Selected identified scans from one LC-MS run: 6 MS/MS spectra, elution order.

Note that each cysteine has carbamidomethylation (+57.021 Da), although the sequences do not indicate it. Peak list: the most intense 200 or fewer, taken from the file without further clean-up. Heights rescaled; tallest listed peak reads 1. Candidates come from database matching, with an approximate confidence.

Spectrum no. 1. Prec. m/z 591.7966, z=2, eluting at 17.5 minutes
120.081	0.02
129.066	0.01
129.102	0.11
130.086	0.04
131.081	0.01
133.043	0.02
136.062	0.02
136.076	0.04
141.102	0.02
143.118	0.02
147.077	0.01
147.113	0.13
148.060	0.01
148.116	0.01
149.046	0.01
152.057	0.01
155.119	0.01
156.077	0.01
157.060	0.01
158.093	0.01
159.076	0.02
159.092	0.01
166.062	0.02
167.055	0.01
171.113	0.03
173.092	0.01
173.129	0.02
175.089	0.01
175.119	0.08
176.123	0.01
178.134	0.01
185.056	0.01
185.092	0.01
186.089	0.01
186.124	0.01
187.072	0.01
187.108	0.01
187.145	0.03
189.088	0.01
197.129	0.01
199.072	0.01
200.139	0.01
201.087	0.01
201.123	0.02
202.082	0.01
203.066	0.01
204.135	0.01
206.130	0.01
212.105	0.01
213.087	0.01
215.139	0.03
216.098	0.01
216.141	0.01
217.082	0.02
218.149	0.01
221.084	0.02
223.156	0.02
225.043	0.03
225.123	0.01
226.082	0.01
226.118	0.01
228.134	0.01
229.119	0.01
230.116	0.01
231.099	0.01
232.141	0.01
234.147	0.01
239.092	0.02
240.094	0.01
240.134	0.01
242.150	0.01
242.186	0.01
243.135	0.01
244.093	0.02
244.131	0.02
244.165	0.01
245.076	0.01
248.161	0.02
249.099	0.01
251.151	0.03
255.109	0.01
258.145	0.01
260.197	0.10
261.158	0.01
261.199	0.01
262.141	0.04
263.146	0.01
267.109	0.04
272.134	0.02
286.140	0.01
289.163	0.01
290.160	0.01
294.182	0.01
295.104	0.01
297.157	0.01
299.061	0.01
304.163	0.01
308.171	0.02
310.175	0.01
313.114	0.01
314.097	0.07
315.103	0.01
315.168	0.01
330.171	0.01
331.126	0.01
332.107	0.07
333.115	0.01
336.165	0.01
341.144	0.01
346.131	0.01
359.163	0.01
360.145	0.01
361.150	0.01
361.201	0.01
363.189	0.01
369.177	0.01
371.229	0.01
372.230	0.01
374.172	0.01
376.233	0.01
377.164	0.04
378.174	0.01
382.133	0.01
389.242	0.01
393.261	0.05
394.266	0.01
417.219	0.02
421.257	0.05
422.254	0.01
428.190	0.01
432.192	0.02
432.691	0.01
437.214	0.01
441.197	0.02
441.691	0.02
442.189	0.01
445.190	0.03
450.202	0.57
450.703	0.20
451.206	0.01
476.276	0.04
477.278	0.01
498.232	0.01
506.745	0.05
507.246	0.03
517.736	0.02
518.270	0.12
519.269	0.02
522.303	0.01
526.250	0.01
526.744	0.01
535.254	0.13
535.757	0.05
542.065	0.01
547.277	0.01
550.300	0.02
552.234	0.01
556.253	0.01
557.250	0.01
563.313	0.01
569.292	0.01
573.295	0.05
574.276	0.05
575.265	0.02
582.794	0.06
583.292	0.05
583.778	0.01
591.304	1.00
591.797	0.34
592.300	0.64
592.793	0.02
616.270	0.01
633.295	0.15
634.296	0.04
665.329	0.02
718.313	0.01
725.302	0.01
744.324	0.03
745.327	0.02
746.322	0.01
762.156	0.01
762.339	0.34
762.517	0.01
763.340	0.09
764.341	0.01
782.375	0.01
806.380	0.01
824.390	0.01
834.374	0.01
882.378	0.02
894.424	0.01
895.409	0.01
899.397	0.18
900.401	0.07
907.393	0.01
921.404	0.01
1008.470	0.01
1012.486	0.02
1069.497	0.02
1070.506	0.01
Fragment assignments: 143.118: a2, 158.093: y1-NH3, 171.113: b2, 175.119: y1, 176.123: y1 M+1, 189.088: DT-CO internal, 199.072: DT-H2O internal, 212.105: TQ-H2O internal, 217.082: DT internal, 223.156: IH-CO internal, 230.116: TQ internal, 245.076: ED internal, 249.099: HE-H2O internal, 251.151: IH internal, 267.109: HE internal, 272.134: y2-NH3, 289.163: y2, 308.171: GIH internal, 382.133: HED internal, 393.261: a4, 394.266: a4 M+1, 417.219: y3, 421.257: b4, 437.214: GIHE internal, 441.197: y7-H2O(2+), 441.691: y7-NH3(2+), 442.189: y7-NH3(2+) M+1, 450.202: y7(2+), 450.703: y7(2+) M+1, 451.206: y7(2+) M+2, 498.232: y8-NH3(2+), 506.745: y8(2+), 507.246: y8(2+) M+1, 518.270: y4, 519.269: y4 M+1, 522.303: a5, 526.250: y9-H2O(2+), 526.744: y9-NH3(2+), 535.254: y9(2+), 535.757: y9(2+) M+1, 550.300: b5, 582.794: precursor-H2O(2+), 583.292: precursor-H2O(2+) M+1, 591.797: precursor(2+), 616.270: y5-NH3, 633.295: y5, 634.296: y5 M+1, 665.329: b6, 744.324: y6-H2O, 745.327: y6-H2O M+1, 762.339: y6, 763.340: y6 M+1, 764.341: y6 M+2, 882.378: y7-NH3, 894.424: b8, 899.397: y7, 900.401: y7 M+1, 1008.470: b9, 1012.486: y8, 1069.497: y9, 1070.506: y9 M+1
Leading candidate: LGIHEDTQNR
Assignment confidence: 99%
Alternative assignments: none

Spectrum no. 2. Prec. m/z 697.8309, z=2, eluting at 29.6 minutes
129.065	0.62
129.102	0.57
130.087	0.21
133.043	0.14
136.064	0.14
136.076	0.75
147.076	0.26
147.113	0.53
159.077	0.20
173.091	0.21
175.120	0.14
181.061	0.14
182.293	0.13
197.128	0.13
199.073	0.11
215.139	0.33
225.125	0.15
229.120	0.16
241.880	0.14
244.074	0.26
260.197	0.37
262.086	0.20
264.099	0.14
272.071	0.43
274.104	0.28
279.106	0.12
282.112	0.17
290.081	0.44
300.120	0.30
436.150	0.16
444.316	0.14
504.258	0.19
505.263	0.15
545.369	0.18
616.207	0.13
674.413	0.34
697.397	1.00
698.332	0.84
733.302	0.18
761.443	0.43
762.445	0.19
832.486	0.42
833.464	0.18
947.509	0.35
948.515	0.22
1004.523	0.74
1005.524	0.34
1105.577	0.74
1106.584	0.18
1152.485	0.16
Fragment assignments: 129.102: y1-H2O, 130.087: y1-NH3, 133.043: immonium C(cam), 147.113: y1, 159.077: TG internal, 173.091: TA internal, 260.197: y2, 262.086: a2, 272.071: b2-H2O, 274.104: TGD internal, 290.081: b2, 444.316: y4, 545.369: y5, 616.207: b6-H2O, 674.413: y6, 761.443: y7, 762.445: y7 M+1, 832.486: y8, 947.509: y9, 948.515: y9 M+1, 1004.523: y10, 1005.524: y10 M+1, 1105.577: y11, 1106.584: y11 M+1
Leading candidate: ECTGDASETAILK
Assignment confidence: 99%
Alternative assignments: none

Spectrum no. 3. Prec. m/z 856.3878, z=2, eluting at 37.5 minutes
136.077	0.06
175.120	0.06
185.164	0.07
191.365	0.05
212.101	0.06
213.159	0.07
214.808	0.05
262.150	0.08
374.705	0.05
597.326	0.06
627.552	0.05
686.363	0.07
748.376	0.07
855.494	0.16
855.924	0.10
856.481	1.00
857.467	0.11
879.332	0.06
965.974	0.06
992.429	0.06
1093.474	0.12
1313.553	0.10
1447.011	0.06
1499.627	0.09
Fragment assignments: 136.077: immonium Y, 175.120: y1, 185.164: a2, 213.159: b2, 262.150: y2, 879.332: y7, 992.429: y8, 1093.474: y9, 1313.553: y11, 1499.627: y13
Leading candidate: VLGEGYTLEDEEDSR
Assignment confidence: 99%
Alternative assignments: none

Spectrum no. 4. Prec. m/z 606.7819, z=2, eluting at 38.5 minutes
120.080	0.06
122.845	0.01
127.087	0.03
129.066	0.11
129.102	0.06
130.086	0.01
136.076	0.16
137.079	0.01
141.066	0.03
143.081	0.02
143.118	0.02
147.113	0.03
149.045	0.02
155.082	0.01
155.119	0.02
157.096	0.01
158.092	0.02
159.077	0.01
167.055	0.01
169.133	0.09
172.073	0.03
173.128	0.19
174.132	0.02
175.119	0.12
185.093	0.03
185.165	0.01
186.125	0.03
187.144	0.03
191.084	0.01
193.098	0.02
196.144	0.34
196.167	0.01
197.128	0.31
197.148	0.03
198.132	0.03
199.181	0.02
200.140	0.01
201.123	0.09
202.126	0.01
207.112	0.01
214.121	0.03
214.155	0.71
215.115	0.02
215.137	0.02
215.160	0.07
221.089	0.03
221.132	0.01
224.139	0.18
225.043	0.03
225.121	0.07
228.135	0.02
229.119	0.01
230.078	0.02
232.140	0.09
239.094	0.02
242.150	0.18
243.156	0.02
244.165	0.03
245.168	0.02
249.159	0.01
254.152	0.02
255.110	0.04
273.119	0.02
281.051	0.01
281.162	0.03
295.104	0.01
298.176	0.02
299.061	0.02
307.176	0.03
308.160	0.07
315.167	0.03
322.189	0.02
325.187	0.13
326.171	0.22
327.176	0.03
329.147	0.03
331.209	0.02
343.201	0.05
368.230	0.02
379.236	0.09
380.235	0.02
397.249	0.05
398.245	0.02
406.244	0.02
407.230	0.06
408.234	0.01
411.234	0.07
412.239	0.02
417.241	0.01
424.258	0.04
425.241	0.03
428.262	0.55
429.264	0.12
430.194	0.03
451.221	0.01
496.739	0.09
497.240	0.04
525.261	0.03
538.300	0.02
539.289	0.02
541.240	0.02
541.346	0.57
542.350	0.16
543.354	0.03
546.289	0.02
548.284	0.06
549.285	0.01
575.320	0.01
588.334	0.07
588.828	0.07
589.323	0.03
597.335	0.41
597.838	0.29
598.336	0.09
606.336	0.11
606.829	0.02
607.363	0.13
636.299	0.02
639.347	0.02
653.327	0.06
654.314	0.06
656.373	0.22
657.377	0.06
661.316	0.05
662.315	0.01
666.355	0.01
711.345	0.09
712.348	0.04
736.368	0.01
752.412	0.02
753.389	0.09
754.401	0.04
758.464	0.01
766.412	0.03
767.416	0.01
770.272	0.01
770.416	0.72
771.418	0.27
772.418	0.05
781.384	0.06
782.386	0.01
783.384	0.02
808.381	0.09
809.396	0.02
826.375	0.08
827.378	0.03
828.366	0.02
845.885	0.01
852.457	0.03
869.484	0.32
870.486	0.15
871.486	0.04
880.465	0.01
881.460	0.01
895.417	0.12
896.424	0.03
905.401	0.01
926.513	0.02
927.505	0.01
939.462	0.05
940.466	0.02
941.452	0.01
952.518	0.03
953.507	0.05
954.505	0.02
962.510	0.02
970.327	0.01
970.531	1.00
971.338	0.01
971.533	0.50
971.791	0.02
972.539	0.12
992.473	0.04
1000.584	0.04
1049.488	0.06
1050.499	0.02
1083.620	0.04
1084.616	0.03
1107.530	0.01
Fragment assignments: 120.080: immonium F, 136.076: immonium Y, 137.079: immonium Y M+1, 158.092: y1-NH3, 175.119: y1, 193.098: a2, 496.739: y8(2+), 497.240: y8(2+) M+1, 546.289: y4, 661.316: y5, 662.315: y5 M+1, 808.381: y6, 895.417: y7, 896.424: y7 M+1, 992.473: y8, 1049.488: y9, 1050.499: y9 M+1
Leading candidate: YGPSFDEIER
Assignment confidence: 90%
Alternative assignments: none

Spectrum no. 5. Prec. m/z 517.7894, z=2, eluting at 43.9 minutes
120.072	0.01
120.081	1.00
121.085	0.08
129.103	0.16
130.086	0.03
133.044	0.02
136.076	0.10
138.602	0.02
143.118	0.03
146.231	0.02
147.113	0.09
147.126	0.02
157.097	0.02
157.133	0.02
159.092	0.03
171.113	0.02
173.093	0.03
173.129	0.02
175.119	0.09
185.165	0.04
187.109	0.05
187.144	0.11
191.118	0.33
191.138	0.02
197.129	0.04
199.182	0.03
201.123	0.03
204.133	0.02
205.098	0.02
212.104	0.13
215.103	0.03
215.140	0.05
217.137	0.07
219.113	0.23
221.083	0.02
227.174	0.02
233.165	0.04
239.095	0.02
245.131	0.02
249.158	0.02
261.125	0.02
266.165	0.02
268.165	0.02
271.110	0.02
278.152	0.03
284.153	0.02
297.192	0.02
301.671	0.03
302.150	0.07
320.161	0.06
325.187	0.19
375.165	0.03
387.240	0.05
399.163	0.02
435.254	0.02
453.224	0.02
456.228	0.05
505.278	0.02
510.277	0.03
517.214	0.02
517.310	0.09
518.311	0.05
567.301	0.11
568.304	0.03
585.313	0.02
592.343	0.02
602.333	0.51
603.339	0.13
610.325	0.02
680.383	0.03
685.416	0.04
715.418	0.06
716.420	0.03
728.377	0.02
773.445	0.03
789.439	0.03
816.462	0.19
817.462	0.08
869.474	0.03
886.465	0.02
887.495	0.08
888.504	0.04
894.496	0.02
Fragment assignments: 120.081: immonium F, 121.085: immonium F M+1, 129.103: y1-H2O, 130.086: y1-NH3, 147.113: y1, 173.093: AT internal, 187.144: TL-CO internal, 191.118: a2, 197.129: TL-H2O internal, 212.104: PN internal, 215.140: TL internal, 217.137: IM-CO internal, 219.113: b2, 245.131: IM internal, 261.125: y2-NH3, 278.152: y2, 301.671: y5(2+), 302.150: b3-H2O, 320.161: b3, 325.187: LPN internal, 435.254: y8-H2O(2+), 456.228: PNIM internal, 505.278: y4, 585.313: y5-NH3, 602.333: y5, 603.339: y5 M+1, 715.418: y6, 716.420: y6 M+1, 816.462: y7, 817.462: y7 M+1, 887.495: y8, 888.504: y8 M+1
Leading candidate: FATLPNIMK
Assignment confidence: 99%
Alternative assignments: none

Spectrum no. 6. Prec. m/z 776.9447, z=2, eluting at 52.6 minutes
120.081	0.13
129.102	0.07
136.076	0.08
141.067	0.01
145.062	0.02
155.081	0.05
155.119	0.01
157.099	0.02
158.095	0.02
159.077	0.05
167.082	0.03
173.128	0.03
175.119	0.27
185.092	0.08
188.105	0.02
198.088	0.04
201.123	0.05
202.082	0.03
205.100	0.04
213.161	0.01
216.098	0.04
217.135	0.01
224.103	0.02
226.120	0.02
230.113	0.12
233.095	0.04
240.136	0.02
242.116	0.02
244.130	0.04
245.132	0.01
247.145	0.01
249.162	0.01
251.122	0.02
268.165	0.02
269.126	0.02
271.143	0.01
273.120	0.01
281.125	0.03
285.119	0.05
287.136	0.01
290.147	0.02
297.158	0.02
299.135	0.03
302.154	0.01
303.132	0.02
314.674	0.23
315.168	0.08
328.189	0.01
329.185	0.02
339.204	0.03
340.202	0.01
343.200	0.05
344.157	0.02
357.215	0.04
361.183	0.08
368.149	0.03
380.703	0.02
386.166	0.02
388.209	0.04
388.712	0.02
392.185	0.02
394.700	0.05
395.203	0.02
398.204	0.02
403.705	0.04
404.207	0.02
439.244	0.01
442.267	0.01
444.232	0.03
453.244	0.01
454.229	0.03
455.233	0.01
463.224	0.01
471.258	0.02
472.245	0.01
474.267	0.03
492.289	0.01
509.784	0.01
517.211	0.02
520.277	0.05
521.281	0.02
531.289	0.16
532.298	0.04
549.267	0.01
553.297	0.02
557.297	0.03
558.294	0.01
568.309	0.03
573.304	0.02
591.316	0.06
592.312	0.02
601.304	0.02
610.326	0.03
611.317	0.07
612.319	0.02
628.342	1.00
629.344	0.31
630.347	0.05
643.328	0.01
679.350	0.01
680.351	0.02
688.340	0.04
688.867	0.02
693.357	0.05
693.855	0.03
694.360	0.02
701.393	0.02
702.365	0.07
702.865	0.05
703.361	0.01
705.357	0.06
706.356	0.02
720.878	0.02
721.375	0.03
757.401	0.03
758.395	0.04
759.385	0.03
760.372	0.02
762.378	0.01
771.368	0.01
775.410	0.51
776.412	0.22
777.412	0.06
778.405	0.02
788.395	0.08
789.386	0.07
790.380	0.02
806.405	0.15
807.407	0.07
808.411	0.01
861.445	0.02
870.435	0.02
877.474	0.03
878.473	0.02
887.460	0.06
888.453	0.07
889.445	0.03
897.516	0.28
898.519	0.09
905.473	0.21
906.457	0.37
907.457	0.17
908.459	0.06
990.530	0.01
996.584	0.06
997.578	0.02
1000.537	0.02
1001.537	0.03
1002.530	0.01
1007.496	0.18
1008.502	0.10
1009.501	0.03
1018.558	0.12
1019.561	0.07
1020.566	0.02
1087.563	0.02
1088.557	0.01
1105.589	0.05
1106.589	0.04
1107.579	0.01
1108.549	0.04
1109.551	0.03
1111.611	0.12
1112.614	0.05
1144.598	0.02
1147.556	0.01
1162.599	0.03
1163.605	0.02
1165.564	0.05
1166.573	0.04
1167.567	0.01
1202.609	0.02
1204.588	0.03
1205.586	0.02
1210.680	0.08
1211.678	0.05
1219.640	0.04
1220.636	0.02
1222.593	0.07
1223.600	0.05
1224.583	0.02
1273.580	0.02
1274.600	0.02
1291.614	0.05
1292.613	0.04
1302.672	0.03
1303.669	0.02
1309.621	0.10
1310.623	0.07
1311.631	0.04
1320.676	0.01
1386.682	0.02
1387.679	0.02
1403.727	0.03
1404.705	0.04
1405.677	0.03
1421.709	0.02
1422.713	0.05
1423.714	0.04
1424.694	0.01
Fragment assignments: 141.067: b2-H2O, 158.095: y1-NH3, 159.077: b2, 175.119: y1, 230.113: b3, 343.200: b4, 442.267: b5, 557.297: b6, 701.393: y7, 897.516: y9, 898.519: y9 M+1, 996.584: y10, 1111.611: y11, 1112.614: y11 M+1, 1210.680: y12, 1211.678: y12 M+1
Leading candidate: TGAIVDVPVGEGLLGR
Assignment confidence: 99%
Alternative assignments: none
Probably mixed in: KDLYANTVLSGGTTMFPGIADR [z=3] - 244.130: b2, 290.147: y2, 357.215: b3, 361.183: y3, 474.267: y4, 520.277: b4, 531.289: y5, 591.316: b5, 628.342: y6, 705.357: b6, 775.410: y7, 806.405: b7, 905.473: b8, 906.457: y8, 1007.496: y9, 1018.558: b9, 1105.589: b10, 1108.549: y10, 1165.564: y11, 1219.640: b12, 1222.593: y12, 1309.621: y13, 1320.676: b13, 1422.713: y14

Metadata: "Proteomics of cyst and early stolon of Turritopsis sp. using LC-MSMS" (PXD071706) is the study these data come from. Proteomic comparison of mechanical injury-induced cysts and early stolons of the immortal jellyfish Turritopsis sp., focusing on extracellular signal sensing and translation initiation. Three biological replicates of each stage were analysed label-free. Conditions of this sample: organism: Turritopsis sp; material: cyst; treatment: mechanical injury. Proteins were digested with trypsin. Acquisition details: instrument LTQ Orbitrap, fragmentation HCD.